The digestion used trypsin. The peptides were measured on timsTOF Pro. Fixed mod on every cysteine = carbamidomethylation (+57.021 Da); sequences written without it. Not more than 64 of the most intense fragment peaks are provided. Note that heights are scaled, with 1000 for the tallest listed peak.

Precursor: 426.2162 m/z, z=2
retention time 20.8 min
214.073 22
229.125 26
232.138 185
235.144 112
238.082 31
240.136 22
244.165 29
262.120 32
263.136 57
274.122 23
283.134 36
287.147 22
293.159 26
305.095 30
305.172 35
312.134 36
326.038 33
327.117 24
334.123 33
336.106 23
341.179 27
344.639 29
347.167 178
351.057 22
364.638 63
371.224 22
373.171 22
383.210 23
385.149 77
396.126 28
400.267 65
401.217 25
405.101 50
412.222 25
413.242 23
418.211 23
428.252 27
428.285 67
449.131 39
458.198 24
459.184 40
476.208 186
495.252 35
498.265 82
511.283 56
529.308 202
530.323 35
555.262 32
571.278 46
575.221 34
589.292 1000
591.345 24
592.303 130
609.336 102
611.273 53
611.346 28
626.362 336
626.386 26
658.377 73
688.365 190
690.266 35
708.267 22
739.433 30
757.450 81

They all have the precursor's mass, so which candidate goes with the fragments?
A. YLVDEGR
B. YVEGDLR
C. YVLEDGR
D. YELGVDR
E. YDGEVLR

Which one? C, YVLEDGR. Tally of matched b and y ions: 3 for A, 3 for B, 6 for C, 1 for D and 1 for E.

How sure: 99%
Ions assigned: 232.138 (y2) | 235.144 (a2) | 263.136 (b2) | 347.167 (y3) | 458.198 (y4-H2O) | 459.184 (y4-NH3) | 476.208 (y4) | 571.278 (y5-H2O) | 589.292 (y5) | 688.365 (y6)